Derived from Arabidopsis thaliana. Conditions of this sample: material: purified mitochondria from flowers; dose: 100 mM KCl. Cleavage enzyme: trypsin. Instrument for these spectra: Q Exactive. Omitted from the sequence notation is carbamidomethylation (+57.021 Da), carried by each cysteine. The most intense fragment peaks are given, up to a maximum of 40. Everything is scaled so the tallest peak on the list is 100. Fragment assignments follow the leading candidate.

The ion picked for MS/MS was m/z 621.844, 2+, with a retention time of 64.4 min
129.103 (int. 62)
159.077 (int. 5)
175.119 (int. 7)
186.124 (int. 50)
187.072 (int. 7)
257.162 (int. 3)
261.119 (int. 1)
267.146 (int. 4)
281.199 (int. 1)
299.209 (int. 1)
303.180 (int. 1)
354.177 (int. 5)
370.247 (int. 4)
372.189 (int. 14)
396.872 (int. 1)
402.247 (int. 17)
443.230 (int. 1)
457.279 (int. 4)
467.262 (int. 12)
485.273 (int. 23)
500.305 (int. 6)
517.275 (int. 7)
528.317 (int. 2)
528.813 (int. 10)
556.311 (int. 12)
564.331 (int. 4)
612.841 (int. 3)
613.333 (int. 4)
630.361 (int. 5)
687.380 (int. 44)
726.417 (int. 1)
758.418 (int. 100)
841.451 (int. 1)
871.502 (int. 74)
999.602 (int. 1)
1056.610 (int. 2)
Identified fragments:
m/z 175.119: y1 +R
m/z 303.180: y2 +Q
m/z 402.247: y3 +V
m/z 517.275: y4 +D
m/z 630.361: y5 +L
m/z 687.380: y6 +G
m/z 758.418: y7 +A
m/z 871.502: y8 +I
m/z 999.602: y9 +K
m/z 500.305: y9^2
m/z 1056.610: y10 +G
m/z 528.813: y10^2
m/z 564.331: y11^2 +A
m/z 187.072: b2 +DA
m/z 372.189: b4 +GK
m/z 485.273: b5 +I
m/z 556.311: b6 +A
m/z 613.333: b7 +G
m/z 726.417: b8 +L
m/z 841.451: b9 +D
m/z 354.177: b4-H2O
m/z 467.262: b5-H2O
m/z 159.077: a2
m/z 457.279: a5
m/z 528.317: a6
m/z 612.841: precursor-H2O^2
m/z 186.124: GK internal
m/z 257.162: AGK internal
m/z 299.209: GKI internal
m/z 370.247: AGKI internal
Proposed sequence: DAGKIAGLDVQR
Chance of being right: 99%
Modifications: none; Formula: C52H91N17O18; Share of listed intensity explained: 86%; Cleavages seen: 11 of 11; Neutral mass: 1241.673 Da